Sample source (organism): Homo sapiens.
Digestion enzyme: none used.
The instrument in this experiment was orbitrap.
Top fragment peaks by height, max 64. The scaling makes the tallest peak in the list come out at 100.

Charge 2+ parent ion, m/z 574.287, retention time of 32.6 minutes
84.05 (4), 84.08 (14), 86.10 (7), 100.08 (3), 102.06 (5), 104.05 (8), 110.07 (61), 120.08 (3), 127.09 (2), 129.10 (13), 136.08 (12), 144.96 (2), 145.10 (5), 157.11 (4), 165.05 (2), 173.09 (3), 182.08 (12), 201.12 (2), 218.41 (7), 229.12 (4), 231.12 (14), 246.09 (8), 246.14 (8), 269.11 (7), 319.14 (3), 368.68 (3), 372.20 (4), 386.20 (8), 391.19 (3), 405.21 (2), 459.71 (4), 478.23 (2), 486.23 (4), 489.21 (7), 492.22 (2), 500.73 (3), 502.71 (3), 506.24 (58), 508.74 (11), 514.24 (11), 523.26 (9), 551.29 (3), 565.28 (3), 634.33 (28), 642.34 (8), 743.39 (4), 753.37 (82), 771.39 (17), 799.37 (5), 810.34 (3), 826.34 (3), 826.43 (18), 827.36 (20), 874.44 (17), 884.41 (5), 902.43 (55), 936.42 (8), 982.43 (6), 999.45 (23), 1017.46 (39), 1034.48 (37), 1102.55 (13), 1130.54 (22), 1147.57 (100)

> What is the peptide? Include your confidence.
RYADKHMNI [98%]

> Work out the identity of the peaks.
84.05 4 unknown
84.08 14 imm K-NH3
86.10 7 imm L/I
100.08 3 unknown
102.06 5 unknown
104.05 8 imm M
110.07 61 imm H
120.08 3 unknown
127.09 2 unknown
129.10 13 unknown
136.08 12 imm Y
144.96 2 unknown
145.10 5 unknown
157.11 4 unknown
165.05 2 unknown
173.09 3 unknown
182.08 12 unknown
201.12 2 unknown
218.41 7 unknown
229.12 4 y2-NH3
231.12 14 unknown
246.09 8 int(MN)
246.14 8 y2
269.11 7 int(HM)
319.14 3 unknown
368.68 3 unknown
372.20 4 unknown
386.20 8 b6^2+
391.19 3 unknown
405.21 2 unknown
459.71 4 unknown
478.23 2 int(YADK)
486.23 4 unknown
489.21 7 b4-NH3
492.22 2 unknown
500.73 3 unknown
502.71 3 unknown
506.24 58 b4
508.74 11 b8^2+
514.24 11 y4
523.26 9 unknown
551.29 3 unknown
565.28 3 prec-H2O^2+
634.33 28 b5
642.34 8 y5
743.39 4 a6
753.37 82 unknown
771.39 17 b6
799.37 5 unknown
810.34 3 unknown
826.34 3 unknown
826.43 18 unknown
827.36 20 unknown
874.44 17 a7
884.41 5 unknown
902.43 55 b7
936.42 8 unknown
982.43 6 unknown
999.45 23 b8-NH3
1017.46 39 unknown
1034.48 37 unknown
1102.55 13 unknown
1130.54 22 unknown
1147.57 100 prec

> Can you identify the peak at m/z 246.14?
What appears at m/z 246.14 is y2, namely the last 2 residues (NI), charge 1+.

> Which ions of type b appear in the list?
b4, b5, b6, b7 and b8.